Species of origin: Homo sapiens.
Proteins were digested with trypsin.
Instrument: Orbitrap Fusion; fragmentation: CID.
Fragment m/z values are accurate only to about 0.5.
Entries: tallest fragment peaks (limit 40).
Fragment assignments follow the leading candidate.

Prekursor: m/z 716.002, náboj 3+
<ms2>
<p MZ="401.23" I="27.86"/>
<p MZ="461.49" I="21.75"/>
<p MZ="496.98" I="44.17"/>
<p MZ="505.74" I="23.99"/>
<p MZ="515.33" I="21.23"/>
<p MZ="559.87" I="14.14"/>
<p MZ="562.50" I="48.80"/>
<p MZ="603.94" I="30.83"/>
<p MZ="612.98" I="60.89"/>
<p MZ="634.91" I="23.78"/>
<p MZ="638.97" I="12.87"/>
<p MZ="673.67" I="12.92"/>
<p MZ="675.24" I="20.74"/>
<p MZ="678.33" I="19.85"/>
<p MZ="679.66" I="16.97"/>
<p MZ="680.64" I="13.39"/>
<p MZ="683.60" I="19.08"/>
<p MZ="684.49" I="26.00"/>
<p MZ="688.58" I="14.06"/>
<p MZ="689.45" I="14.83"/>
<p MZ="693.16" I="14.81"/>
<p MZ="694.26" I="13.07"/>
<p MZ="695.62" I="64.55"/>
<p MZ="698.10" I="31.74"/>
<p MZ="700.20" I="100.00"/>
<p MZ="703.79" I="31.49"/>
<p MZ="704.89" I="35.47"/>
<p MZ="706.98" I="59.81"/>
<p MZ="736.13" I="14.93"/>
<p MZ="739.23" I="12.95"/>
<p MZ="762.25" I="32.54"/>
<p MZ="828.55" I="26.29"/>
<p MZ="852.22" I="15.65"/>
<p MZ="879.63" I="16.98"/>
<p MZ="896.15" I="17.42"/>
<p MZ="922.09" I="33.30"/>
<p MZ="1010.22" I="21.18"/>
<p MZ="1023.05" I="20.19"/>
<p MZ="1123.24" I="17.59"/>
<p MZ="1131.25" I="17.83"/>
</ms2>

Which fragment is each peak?
401.23 (y3), 515.33 (y4), 675.24 (y5), 762.25 (y6), 739.23 (b4), 852.22 (b5), 562.50 (b8(2+)), 612.98 (b9(2+)), 693.16 (b10(2+)), 559.87 (y9-H2O(2+)), 603.94 (b9-H2O(2+) or y10(2+)), 922.09 (b14(2+) or y7)

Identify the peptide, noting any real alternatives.
[TMT6plex]-TTC[Carbamidomethyl]FLSALTC[Carbamidomethyl]SC[Carbamidomethyl]NPER (99%)

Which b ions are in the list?
b4, b5, b8, b9 and b10.